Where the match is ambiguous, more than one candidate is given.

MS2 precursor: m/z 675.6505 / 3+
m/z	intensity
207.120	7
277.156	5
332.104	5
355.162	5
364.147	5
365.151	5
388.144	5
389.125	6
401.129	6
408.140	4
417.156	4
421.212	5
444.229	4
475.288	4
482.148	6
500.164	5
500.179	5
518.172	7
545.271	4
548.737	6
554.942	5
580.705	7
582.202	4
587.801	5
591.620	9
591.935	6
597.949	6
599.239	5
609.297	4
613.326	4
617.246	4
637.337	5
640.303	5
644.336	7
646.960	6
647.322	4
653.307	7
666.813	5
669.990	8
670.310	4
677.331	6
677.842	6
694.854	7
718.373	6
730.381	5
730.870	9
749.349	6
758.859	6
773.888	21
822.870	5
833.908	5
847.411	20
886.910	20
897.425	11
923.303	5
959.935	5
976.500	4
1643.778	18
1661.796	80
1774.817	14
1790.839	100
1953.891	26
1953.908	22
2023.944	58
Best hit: AYEDSADVAQKEENKAEK
How sure: 99%
Next best: none
Modifications: none | Elemental formula: C84H133N23O35 | Theoretical neutral mass: 2023.9334 Da | Backbone bonds with an ion: 11 of 17
Peak annotations: 1790.84 y16 | 1661.80 y15 | 1953.91 y17 | 773.89 y14^2+ | 847.41 y7 | 886.91 y16-18^2+ | 1643.78 y15-18 | 694.85 y12^2+ | 718.37 y6 | 587.80 y10^2+ | 637.34 y11^2+ | 730.38 y13^2+ | 364.15 b3 | 408.14 internal-YED | 475.29 y4

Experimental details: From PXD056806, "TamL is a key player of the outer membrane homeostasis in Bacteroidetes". The sample was sourced from Flavobacterium johnsoniae. The protein sample was treated with trypsin for digestion. The instrument was timsTOF Pro.